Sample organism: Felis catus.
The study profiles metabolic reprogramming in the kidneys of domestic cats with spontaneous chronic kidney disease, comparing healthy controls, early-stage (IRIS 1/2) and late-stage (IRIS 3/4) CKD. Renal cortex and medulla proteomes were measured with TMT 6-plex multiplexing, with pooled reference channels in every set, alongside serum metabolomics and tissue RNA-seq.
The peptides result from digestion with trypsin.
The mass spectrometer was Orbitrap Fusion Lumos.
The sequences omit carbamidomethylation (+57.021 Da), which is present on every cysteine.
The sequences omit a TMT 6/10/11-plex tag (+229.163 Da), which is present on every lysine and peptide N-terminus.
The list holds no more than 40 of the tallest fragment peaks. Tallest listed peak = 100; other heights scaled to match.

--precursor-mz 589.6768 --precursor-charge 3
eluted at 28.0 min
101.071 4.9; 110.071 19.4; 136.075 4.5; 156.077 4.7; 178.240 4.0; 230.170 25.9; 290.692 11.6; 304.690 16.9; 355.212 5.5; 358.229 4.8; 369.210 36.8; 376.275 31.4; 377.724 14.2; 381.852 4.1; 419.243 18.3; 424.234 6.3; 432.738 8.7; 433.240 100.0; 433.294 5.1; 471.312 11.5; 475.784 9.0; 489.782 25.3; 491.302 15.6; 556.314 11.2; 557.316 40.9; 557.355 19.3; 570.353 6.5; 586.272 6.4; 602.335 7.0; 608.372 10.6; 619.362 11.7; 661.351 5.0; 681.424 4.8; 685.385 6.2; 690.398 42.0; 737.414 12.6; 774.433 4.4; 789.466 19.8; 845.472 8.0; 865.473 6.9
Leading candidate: QLHEQLVAQDK - almost certain, 99%
Modifications: only the fixed ones; Elemental formula: C72[13C]8H133N19[15N]2O23; Monoisotopic mass: 1766.0092 Da; Cleavages seen: 10 of 10; Source protein: Carnitine O-palmitoyltransferase 2, mitochondrial (CPT2, A0ABI7ZFN6); Protein positions: 94-104; Species: Felis catus; Observed mass: 1766.009 Da; Order not fixed by the main ion series: none
Assigned peaks: b5++ (433.240) | y4 (690.398) | b4++ (369.210) | y1 (376.275) | whole tag (230.170) | b6++ (489.782) | y5 (789.466) | immonium H (110.071) | b3++ (304.690) | y2 (491.302) | b4 (737.414) | y3 (619.362) | b2 (471.312) | b3 (608.372) | y3-NH3 (602.335) | b5 (865.473) | b5-H2O++ (424.234) | immonium Q (101.071) | b1 (358.229)